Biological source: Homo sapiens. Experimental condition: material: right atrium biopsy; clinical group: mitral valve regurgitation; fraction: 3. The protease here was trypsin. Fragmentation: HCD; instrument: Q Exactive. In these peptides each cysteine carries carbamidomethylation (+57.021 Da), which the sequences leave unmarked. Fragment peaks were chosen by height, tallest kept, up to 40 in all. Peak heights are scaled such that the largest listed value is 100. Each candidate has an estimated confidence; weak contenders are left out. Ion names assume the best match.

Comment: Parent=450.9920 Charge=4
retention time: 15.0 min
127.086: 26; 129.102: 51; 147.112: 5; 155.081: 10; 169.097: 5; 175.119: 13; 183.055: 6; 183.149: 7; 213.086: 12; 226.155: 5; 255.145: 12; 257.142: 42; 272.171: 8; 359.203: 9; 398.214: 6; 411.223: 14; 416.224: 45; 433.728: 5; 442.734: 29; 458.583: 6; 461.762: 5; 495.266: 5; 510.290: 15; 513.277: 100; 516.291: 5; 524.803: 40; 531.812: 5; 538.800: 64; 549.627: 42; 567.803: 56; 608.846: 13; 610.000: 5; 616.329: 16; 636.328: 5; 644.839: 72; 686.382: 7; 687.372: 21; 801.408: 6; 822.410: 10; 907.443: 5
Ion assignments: y_1 (175.119) | y_2 (272.171) | y_3 (359.203) | y_4 (416.224) | y_5 (513.277) | y_5²⁺ (257.142) | y_16³⁺ (549.627) | b_2 (155.081) | b_11²⁺ (538.800) | b_13²⁺ (644.839) | y_2-NH3 (255.145) | y_4-H2O (398.214) | y_5-H2O (495.266) | b_13-NH3²⁺ (636.328) | a_2 (127.086) | int. PA (169.097) | int. PD (213.086)
Interpretation: GPGVRPSRTPAPDPGSPR (confidence 0.90)
PTMs: none
Monoisotopic mass: 1799.9391 Da
Precursor error: -0.1 ppm
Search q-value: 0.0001
From protein: DnaJ homolog subfamily C member 30, mitochondrial (DNAJC30, Q96LL9)
Location: 122-139
Precursor neutral mass: 1799.939 Da